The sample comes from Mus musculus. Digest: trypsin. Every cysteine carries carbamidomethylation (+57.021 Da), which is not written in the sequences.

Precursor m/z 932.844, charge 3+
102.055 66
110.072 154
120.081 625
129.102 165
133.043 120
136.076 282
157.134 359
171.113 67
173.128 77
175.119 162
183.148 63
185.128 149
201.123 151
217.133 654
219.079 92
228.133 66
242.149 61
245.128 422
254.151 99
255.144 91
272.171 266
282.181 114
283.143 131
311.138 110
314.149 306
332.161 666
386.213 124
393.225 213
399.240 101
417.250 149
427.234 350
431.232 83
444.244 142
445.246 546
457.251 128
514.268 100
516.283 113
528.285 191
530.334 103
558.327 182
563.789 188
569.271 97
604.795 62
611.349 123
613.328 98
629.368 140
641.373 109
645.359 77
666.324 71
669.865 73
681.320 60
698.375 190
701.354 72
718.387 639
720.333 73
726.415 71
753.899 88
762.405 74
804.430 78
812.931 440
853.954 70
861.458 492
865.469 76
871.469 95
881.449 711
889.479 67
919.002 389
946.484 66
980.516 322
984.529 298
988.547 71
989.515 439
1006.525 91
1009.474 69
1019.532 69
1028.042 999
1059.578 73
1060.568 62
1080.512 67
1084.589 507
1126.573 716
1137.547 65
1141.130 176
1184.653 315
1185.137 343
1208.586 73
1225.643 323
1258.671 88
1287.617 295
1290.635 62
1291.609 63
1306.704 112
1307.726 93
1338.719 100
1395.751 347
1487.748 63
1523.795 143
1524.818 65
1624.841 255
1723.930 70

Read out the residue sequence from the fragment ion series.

At charge 3+, a precursor m/z of 932.844 gives a neutral mass of 2795.510 Da.

y fragments, read from the C-terminus, starting with one water and one proton (19.018):
y1 175.119: +156.101 = R
y2 272.171: +97.052 = P
y3 386.213: +114.042 = N
y4 457.251: +71.038 = A
y5 528.285: +71.034 = A
y6 641.373: +113.088 = L/I
y7 804.430: +163.057 = Y
y8 861.458: +57.028 = G
y9 989.515: +128.057 = Q
y10 1126.573: +137.058 = H
y11 1225.643: +99.070 = V
y12 1338.719: +113.076 = L/I
y13 1395.751: +57.032 = G
y14 1523.795: +128.044 = Q
y15 1624.841: +101.046 = T
Delta (MH+ - last y): 1171.68 = a gap, left open

b ions in order from the N-terminus, measured from a proton (1.007):
b2 185.128: +184.121 = maybe A + L/I; order not shown
b3 282.181: +97.053 = P
b5 516.283: +234.102 = maybe A + Y, or F + S, or H + P; order not shown
b6 629.368: +113.085 = L/I

Between the cleavages of b 629.368 and y 1624.841, by the precursor mass: 543.32 = a gap, left open

Reading, N- to C-terminus: [gap 184.121]P[gap 234.102]L[gap 543.32]TQGLVHQGYLAANPR (unresolved stretches are given as masses). Mass does not tell L from I, so L stands for either.

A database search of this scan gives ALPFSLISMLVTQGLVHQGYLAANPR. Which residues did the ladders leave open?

184.121 Da is AL, whose residues add up to 184.121.
234.102 Da is FS, whose residues add up to 234.100.
543.32 Da is ISMLV, whose residues add up to 543.309.
Calculated mass 2795.516 Da; observed 2795.510 Da.

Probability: 0.99
Assigned peaks:
1028.042 y19++
1126.573 y10
332.161 internal PFS
217.133 internal PF-CO
120.081 immonium F
445.246 internal LPFS
1084.589 y20++
861.458 y8
812.931 y15++
989.515 y9
245.128 internal PF
919.002 y17++
157.134 a2
1395.751 y13
1225.643 y11
1184.653 y22++
314.149 internal PFS-H2O
984.529 y18++
136.076 immonium Y
272.171 y2
1624.841 y15
528.285 y5
698.375 y13++
563.789 y10++
558.327 internal PFSLI
1141.130 y21++
175.119 y1
110.072 immonium H
201.123 internal SL
185.128 b2
1523.795 y14
629.368 b6
457.251 y4
386.213 y3
611.349 b6-H2O
282.181 b3
516.283 b5
1306.704 y24++
641.373 y6
1338.719 y12
613.328 y11++
871.469 y24+++
219.079 internal SM
255.144 y2-NH3
753.899 y14-NH3++
431.232 y8++
804.430 y7
173.128 internal SL-CO
645.359 internal PFSLIS
762.405 y14++
669.865 y12++
988.547 b19-NH3++
1723.930 y16
853.954 y16-NH3++
1019.532 y19-NH3++
171.113 internal GL